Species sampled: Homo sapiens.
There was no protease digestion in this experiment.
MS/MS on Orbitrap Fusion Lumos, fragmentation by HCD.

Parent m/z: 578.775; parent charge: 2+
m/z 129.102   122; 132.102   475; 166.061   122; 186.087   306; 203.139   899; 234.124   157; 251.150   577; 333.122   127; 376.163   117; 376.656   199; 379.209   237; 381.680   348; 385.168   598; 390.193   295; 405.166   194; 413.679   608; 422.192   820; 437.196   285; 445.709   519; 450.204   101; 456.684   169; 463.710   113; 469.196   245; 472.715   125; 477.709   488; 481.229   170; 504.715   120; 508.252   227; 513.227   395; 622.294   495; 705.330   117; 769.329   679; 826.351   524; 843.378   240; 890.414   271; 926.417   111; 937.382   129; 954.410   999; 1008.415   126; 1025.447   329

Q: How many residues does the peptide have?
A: A total of 10 residues.

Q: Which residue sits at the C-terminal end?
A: The residue is leucine or isoleucine (L/I).

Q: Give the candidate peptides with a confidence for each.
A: IHQENM[Oxidation]GQAL
Confidence in the match: 99%

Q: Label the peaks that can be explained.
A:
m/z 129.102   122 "?"; 132.102   475 "y1"; 166.061   122 "?"; 186.087   306 "int. GQ"; 203.139   899 "y2"; 234.124   157 "?"; 251.150   577 "b2"; 333.122   127 "int. M[Oxidation]GQ"; 376.163   117 "b6-H2O^2+"; 376.656   199 "b6-NH3^2+"; 379.209   237 "b3"; 381.680   348 "?"; 385.168   598 "b6^2+"; 390.193   295 "?"; 405.166   194 "b7-NH3^2+"; 413.679   608 "b7^2+"; 422.192   820 "?"; 437.196   285 "?"; 445.709   519 "?"; 450.204   101 "?"; 456.684   169 "?"; 463.710   113 "?"; 469.196   245 "b8-NH3^2+"; 472.715   125 "?"; 477.709   488 "b8^2+"; 481.229   170 "?"; 504.715   120 "b9-NH3^2+"; 508.252   227 "b4"; 513.227   395 "b9^2+"; 622.294   495 "b5"; 705.330   117 "b6-CH4SO"; 769.329   679 "b6"; 826.351   524 "b7"; 843.378   240 "?"; 890.414   271 "b8-CH4SO"; 926.417   111 "a8"; 937.382   129 "b8-NH3"; 954.410   999 "b8"; 1008.415   126 "b9-NH3"; 1025.447   329 "b9"